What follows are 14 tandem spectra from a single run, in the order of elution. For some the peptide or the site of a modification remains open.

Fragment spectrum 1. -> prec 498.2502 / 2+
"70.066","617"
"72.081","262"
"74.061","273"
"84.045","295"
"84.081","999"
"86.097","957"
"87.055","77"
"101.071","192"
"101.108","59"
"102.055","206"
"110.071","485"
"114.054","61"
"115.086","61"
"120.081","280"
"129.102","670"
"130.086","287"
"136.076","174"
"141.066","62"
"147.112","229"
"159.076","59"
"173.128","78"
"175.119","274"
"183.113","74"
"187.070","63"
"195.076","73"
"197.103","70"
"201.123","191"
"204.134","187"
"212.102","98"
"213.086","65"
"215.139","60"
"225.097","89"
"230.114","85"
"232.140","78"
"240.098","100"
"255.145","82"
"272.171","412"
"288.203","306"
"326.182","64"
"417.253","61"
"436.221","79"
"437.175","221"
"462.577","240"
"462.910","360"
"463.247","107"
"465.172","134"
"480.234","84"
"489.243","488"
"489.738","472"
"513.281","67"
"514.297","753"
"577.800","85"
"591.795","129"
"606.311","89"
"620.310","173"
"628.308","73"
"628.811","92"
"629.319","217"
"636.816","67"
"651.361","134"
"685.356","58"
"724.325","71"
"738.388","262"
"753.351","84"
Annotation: y1 +R at 175.119 | y2 +L at 288.203 | y4 +PE at 514.297 | y5 +H at 651.361 | y5²⁺ at 326.182 | y6 +S at 738.388 | b2-H2O at 240.098 | b4-NH3 at 465.172 | a1 at 101.071 | a2 at 230.114 | prec-H2O²⁺ at 489.243 | prec-NH3²⁺ at 489.738 | int. SH-CO at 197.103 | int. SH at 225.097 | immonium P at 70.066 | immonium E-H2O at 84.045 | immonium L/I at 86.097 | immonium E at 102.055 | immonium H at 110.071
Candidate: QESHPELR (prob. 0.99)
Precursor error: +2.6 ppm | Bond coverage: 5 of 7 | Termini: one end was not made by the enzyme

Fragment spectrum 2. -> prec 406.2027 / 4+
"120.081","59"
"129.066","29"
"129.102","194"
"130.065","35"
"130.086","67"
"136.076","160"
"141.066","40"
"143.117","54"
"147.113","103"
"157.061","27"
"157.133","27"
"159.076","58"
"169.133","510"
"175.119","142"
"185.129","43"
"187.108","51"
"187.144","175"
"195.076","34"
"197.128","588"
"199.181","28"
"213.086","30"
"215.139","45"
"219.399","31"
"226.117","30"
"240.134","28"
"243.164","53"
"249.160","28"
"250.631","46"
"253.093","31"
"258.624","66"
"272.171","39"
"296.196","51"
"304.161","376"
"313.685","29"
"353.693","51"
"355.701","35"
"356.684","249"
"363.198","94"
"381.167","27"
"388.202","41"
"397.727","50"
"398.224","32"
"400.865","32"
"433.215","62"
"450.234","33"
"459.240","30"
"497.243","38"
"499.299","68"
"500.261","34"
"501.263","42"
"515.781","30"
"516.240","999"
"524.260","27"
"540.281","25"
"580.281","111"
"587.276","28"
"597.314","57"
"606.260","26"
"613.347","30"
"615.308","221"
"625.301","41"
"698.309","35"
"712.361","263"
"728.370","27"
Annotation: y1 +R at 175.119 | y3 +ST at 363.198 | y4 +H at 500.261 | y4²⁺ at 250.631 | y5 +I at 613.347 | y6 +D at 728.370 | y7²⁺ +H at 433.215 | b2-H2O at 240.134 | b4-H2O at 497.243
Candidate: KEEQELHDIHSTR (prob. 0.80)

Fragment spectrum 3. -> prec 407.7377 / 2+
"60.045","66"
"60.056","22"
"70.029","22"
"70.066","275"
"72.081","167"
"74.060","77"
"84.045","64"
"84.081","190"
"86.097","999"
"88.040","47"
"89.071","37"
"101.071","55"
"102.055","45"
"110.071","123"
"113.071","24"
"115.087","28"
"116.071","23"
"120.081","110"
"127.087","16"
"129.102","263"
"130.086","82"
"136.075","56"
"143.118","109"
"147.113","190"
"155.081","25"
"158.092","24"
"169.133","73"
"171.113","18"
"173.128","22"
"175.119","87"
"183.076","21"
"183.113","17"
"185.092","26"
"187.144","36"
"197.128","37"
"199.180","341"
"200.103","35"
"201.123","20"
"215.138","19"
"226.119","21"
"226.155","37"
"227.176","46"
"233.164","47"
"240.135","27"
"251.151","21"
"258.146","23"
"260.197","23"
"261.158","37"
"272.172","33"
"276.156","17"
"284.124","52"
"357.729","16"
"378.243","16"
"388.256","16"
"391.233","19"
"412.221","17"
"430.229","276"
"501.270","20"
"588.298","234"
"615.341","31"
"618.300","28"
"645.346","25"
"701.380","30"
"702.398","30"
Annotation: y1 +K at 147.113 | y2 +E at 276.156 | y4 +PG at 430.229 | y5 +A at 501.270 | y6 +S at 588.298 | y7 +I at 701.380 | b2 +LI at 227.176 | y1-H2O at 129.102 | y1-NH3 at 130.086 | y2-H2O at 258.146 | y4-H2O at 412.221 | a2 at 199.180 | int. PG-CO at 127.087 | int. PG at 155.081 | int. IS-CO at 173.128 | int. IS-H2O at 183.113 | int. IS at 201.123 | int. APG at 226.119 | int. PGE at 284.124 | immonium S at 60.045 | immonium P at 70.066 | immonium E-H2O at 84.045 | immonium K-NH3 at 84.081 | immonium L/I at 86.097 | immonium E at 102.055
Candidate: LISAPGEK (prob. 0.99)
Precursor error: +1.5 ppm | Bond coverage: 6 of 7 | Termini: one end was not made by the enzyme

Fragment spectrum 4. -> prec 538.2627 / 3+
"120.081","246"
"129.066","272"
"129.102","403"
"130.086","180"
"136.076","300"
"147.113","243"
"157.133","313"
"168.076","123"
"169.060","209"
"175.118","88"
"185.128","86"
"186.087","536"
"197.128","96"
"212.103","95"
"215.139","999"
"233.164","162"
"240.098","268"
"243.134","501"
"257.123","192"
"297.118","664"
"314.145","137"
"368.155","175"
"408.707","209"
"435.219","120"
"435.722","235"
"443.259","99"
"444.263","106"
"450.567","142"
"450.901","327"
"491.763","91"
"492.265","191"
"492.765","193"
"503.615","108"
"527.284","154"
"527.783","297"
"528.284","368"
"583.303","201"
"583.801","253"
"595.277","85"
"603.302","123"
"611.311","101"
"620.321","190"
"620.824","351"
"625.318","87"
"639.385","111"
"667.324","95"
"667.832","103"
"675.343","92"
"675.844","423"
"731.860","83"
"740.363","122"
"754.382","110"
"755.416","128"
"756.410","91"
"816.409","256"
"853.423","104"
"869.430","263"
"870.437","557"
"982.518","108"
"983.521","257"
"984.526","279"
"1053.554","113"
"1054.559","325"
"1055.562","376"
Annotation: nothing assigned
Candidate: no peptide assigned

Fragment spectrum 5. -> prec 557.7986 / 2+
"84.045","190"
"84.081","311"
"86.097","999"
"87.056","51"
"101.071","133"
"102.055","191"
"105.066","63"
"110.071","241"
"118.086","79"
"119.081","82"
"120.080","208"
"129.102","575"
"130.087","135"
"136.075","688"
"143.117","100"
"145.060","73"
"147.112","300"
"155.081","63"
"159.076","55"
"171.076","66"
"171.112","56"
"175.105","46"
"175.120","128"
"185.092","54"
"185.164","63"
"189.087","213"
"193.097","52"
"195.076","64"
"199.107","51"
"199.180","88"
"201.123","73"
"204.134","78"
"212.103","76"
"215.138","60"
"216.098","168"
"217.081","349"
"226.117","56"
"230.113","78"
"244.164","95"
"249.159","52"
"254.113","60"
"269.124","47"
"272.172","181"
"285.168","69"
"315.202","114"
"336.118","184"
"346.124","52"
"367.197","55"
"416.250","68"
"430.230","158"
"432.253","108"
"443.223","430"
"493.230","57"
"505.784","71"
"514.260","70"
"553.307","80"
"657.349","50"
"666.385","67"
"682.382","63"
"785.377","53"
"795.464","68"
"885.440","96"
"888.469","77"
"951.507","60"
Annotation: y1 +K at 147.112 | y3 +PA at 315.202 | y4 +T at 416.250 | y5 +H at 553.307 | y6 +I at 666.385 | b3 +YGD at 336.118 | y1-H2O at 129.102 | y1-NH3 at 130.087 | y2-NH3 at 201.123 | a2 at 193.097 | immonium K-NH3 at 84.081 | immonium L/I at 86.097 | immonium H at 110.071 | immonium Y at 136.075
Candidate: YGDIIHTPAK (prob. 0.95)
Precursor error: +0.7 ppm | Bond coverage: 6 of 9 | Termini: one end was not made by the enzyme

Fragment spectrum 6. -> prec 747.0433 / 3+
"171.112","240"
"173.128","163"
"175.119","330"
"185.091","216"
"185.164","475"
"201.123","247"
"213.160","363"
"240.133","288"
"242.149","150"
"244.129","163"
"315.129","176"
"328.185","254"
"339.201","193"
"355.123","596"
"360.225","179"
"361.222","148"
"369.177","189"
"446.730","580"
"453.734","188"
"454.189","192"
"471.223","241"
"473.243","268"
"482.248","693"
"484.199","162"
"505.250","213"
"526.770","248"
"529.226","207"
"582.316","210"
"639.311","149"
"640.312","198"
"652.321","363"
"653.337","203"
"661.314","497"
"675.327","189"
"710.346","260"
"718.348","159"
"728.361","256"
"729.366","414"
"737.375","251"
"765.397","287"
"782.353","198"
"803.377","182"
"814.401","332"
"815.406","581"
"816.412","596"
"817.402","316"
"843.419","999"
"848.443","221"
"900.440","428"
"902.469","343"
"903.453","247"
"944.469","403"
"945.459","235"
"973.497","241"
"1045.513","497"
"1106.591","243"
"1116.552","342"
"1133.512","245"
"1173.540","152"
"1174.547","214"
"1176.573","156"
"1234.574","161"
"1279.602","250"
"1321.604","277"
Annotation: y4 at 360.225 | y7 +AED at 675.327 | y9 +PA at 843.419 | y10 +T at 944.469 | y11 +T at 1045.513 | y12 +A at 1116.552 | y17²⁺ at 765.397 | b4 at 471.223 | b6 +PA at 639.311 | b7 +A at 710.346 | y2-NH3 at 201.123 | y8-H2O at 728.361 | b3-NH3 at 355.123 | b4-NH3 at 454.189 | int. PAA at 240.133 | int. AAV at 242.149 | int. TAA at 244.129 | int. VPAA at 339.201 | int. PAAE at 369.177
Candidate: [Carbamidomethyl]-QADVPAAVTAAAATTPAAEDAAAK (prob. 0.30)

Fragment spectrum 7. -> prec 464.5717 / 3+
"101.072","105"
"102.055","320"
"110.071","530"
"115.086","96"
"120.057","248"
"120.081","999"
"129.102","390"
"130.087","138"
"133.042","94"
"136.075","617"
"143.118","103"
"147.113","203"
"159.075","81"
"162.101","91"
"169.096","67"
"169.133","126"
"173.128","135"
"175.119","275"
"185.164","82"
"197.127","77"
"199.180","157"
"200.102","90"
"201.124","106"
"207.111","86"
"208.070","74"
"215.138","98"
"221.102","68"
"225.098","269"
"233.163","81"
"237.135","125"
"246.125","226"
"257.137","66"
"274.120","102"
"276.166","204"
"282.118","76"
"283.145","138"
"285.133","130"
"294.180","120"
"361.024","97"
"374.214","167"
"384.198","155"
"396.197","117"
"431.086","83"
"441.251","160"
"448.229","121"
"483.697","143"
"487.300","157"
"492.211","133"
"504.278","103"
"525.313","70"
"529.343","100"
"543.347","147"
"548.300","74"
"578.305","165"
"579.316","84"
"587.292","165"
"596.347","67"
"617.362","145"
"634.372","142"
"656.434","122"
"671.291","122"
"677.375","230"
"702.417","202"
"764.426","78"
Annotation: y1 +R at 175.119 | y3 +QA at 374.214 | y4 +L at 487.300 | y5 +F at 634.372 | b4-H2O at 448.229 | immonium Q at 101.072 | immonium E at 102.055 | immonium H at 110.071 | immonium F at 120.081 | immonium Y at 136.075
Candidate: HNLTYEFLQAR (prob. 0.40)

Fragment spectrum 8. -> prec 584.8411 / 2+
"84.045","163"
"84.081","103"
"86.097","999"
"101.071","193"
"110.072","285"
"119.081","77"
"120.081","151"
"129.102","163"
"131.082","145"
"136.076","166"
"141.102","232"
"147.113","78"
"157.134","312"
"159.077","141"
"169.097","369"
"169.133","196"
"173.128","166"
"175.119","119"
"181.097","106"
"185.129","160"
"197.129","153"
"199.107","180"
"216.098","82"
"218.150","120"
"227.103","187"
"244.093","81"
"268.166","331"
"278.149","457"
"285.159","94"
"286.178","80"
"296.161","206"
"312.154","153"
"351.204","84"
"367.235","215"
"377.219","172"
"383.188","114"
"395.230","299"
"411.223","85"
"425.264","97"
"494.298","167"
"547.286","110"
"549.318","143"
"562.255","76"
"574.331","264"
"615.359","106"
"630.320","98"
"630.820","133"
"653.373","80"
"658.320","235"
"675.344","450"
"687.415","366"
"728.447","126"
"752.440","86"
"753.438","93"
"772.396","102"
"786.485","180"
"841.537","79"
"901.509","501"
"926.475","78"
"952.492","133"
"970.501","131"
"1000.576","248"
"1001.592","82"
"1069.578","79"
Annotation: y1 +R at 175.119 | y5 at 574.331 | y6 +L at 687.415 | y7 +V at 786.485 | y8 +D at 901.509 | y9 +V at 1000.576 | y10²⁺ +P at 549.318 | b2 +AP at 169.097 | b3 +V at 268.166 | b4 +D at 383.188 | a2 at 141.102 | int. PVD at 312.154 | int. PVDV at 411.223 | immonium Q-NH3 at 84.045 | immonium L/I at 86.097 | immonium Q at 101.071
Candidate: APVDVLTQIGR (prob. 0.99)
Precursor error: +5.5 ppm | Bond coverage: 7 of 10 | Termini: one end was not made by the enzyme

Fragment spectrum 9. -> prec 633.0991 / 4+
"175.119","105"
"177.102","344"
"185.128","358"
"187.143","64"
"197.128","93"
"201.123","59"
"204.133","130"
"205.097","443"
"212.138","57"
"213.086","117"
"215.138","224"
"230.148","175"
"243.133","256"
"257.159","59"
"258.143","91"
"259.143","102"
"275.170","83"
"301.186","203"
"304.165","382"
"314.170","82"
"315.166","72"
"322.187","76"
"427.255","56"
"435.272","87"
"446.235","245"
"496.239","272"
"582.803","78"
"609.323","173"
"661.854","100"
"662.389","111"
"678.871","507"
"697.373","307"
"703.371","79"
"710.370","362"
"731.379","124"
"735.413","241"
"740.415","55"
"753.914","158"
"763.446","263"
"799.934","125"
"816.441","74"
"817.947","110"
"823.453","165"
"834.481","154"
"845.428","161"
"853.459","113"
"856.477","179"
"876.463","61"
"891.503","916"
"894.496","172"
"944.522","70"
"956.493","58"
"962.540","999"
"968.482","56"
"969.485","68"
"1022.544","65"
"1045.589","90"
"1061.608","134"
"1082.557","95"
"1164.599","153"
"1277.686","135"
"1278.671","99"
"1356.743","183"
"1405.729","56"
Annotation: y2 +QK at 275.170 | y4²⁺ +AI at 230.148 | y7 +EDL at 816.441 | y8 +K at 944.522 | y9 +T at 1045.589 | y12 +PDV at 1356.743 | y12²⁺ at 678.871 | y13²⁺ +L at 735.413 | y14²⁺ +E at 799.934 | b14²⁺ at 856.477 | y2-H2O at 257.159 | y2-NH3 at 258.143 | b16-H2O²⁺ at 969.485
Candidate: WWMKLALELPDVTKEDLAIQK isolated at M+2 (prob. 0.90)
Bond coverage: 8 of 20
Further peaks fit a co-eluting peptide: TKPVTGNLRPEEALQALTIYEGK/4 at m/z 632.85, with y2 at 204.133 | y4 at 496.239 | y5 at 609.323 | y6 at 710.370 | y7 at 823.453 | y8 at 894.496 | y9 at 1022.544

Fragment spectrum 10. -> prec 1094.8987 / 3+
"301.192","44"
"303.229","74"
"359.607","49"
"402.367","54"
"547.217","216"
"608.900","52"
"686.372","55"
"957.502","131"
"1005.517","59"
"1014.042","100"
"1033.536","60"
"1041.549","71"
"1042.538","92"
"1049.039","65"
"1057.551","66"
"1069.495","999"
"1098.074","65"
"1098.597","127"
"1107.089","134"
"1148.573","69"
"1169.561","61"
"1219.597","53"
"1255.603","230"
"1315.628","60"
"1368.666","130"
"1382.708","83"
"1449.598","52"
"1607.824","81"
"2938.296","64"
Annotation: y9 at 1069.495 | y11 +SV at 1255.603 | y12 +I at 1368.666 | y20²⁺ at 1148.573 | b17²⁺ at 957.502 | b18²⁺ +I at 1014.042 | b19²⁺ +S at 1057.551 | b20²⁺ +V at 1107.089 | b18-NH3²⁺ at 1005.517 | b19-NH3²⁺ at 1049.039 | b20-H2O²⁺ at 1098.074 | b20-NH3²⁺ at 1098.597
Candidate: LKETAENSLKKPVTDC[Carbamidomethyl]VISVPSFFTDAER isolated at M+1 (prob. 0.60)

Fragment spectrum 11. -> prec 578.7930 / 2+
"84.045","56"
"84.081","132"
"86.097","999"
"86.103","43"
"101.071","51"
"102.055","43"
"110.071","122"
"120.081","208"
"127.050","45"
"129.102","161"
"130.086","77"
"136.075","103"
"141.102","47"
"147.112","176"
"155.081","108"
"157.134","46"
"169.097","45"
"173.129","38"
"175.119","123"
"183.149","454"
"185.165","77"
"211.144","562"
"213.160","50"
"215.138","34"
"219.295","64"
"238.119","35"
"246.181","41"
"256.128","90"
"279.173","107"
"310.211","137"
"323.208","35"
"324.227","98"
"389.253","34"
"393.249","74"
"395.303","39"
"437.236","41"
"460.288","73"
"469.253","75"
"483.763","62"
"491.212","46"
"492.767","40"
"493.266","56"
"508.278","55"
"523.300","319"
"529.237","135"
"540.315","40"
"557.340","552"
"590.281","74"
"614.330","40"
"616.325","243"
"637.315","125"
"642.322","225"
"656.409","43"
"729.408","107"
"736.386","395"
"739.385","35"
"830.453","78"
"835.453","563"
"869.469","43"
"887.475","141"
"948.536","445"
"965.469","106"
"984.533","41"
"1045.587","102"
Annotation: y1 +R at 175.119 | y3 +FF at 469.253 | y4 +F at 616.325 | y5 +I at 729.408 | y6 +T at 830.453 | y7 +G at 887.475 | y8 +P at 984.533 | y8²⁺ at 492.767 | y7-H2O at 869.469 | y8-H2O²⁺ at 483.763 | int. PGT-H2O at 238.119 | int. PGT at 256.128 | immonium L/I at 86.097 | immonium F at 120.081
Candidate: GDPGTIFFFR (prob. 0.98)
Precursor error: +0.1 ppm | Bond coverage: 7 of 9 | Termini: one end was not made by the enzyme

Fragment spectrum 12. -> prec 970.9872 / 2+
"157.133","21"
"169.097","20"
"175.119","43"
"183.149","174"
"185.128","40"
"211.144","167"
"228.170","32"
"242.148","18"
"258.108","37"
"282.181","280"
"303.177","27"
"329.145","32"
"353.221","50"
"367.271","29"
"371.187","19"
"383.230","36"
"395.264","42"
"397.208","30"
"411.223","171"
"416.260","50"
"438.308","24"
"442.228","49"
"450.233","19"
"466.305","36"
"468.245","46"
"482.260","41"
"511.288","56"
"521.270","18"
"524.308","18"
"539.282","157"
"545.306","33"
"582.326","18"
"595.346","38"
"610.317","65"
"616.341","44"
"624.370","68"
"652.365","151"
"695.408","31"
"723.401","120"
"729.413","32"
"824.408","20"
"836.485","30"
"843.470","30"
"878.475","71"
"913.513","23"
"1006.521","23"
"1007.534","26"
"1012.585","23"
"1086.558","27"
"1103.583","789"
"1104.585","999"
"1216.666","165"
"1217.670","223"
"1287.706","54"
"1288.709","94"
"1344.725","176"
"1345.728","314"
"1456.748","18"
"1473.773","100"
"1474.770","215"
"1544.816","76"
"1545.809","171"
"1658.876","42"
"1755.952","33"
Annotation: y1 +R at 175.119 | y7 at 729.413 | y9 +AL at 913.513 | y10 +V at 1012.585
Candidate: [Carbamidomethyl]-NEEDAAELVALAQAVNAR (prob. 0.40); or EHERWLAMC[Carbamidomethyl]IQALQR (prob. 0.05)
More than one peptide fits the precursor and some of the fragments.

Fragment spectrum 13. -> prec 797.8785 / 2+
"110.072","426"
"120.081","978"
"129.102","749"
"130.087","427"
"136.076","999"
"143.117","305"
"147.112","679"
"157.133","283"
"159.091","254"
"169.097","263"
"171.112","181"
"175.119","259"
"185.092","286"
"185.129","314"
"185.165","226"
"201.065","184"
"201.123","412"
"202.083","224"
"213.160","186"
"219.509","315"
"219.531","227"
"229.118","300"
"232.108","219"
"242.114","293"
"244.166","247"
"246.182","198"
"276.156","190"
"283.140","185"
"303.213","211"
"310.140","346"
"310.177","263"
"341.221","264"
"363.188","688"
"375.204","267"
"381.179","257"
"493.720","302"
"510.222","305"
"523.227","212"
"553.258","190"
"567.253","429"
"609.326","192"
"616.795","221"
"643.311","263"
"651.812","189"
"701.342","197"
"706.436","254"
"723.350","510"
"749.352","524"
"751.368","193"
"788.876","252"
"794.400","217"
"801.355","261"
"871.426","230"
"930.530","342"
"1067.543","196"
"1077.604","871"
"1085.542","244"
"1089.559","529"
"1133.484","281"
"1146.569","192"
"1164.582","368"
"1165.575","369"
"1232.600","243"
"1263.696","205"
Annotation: y1 +K at 147.112 | y2 +E at 276.156 | y3 +S at 363.188 | y5 +FV at 609.326 | y7 +GQ at 794.400 | y10 +GPH at 1085.542 | y12²⁺ +AE at 643.311 | y14²⁺ +PD at 749.352 | b3 +PPD at 310.140 | b4 +A at 381.179 | b5 +E at 510.222 | b8 +GPH at 801.355 | b10²⁺ +GQ at 493.720 | b11²⁺ +F at 567.253 | b12²⁺ +V at 616.795 | y1-H2O at 129.102 | y1-NH3 at 130.087 | y10-H2O at 1067.543 | prec-H2O²⁺ at 788.876 | int. QFV at 375.204 | immonium H at 110.072 | immonium F at 120.081
Candidate: PPDAEGPHGQFVSEK (prob. 0.99)
Precursor error: +0.1 ppm | Bond coverage: 10 of 14 | Termini: one end was not made by the enzyme

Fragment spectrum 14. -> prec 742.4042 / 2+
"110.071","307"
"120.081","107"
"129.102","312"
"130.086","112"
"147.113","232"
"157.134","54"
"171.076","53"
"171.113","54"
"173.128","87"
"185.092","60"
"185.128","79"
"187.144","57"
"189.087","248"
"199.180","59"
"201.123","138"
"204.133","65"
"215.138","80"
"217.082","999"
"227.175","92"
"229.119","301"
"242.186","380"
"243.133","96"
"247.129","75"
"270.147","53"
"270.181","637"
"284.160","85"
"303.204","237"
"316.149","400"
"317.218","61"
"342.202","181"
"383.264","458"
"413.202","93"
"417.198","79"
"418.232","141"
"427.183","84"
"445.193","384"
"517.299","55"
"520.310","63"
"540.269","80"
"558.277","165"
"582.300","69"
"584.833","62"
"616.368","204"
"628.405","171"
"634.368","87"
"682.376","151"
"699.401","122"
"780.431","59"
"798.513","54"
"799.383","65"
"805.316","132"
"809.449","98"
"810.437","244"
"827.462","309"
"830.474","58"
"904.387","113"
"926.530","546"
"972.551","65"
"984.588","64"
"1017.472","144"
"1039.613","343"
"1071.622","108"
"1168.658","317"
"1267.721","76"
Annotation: y1 +K at 147.113 | y2 +G at 204.133 | y3 +V at 303.204 | y10 at 972.551 | y11 +V at 1071.622 | b2 +SP at 185.092 | b3 +V at 284.160 | b4 +E at 413.202 | y1-H2O at 129.102 | y1-NH3 at 130.086
Candidate: SPVEVAQ[Deamidated]DVLAAVGK (prob. 0.65)

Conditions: This one is from Homo sapiens. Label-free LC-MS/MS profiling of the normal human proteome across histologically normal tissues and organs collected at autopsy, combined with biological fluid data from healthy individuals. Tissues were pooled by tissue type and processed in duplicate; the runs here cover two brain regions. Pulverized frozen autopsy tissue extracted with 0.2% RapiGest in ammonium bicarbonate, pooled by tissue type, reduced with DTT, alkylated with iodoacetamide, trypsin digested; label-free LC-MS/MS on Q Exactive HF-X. Sample details: material: frontal cortex; clinical group: normal. Digested with trypsin. Fragmentation type: HCD.